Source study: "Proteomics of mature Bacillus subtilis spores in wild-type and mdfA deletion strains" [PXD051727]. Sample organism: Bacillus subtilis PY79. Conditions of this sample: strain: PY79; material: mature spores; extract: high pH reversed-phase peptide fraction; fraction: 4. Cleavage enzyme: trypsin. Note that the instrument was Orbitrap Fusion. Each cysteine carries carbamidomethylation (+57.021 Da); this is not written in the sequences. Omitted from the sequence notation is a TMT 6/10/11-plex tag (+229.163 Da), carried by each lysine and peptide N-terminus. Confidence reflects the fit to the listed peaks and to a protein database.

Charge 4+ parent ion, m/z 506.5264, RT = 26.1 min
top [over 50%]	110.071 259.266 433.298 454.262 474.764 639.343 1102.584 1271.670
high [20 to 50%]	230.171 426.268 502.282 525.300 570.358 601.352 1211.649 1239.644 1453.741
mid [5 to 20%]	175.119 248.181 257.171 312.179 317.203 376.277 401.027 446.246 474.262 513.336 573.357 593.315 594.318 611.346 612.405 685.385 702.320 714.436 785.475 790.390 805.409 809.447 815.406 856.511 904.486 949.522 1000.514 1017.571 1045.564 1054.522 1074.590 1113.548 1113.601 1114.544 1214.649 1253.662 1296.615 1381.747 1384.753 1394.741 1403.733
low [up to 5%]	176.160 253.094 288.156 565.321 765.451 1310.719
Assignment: no confident match
Measured neutral mass: 2022.076 Da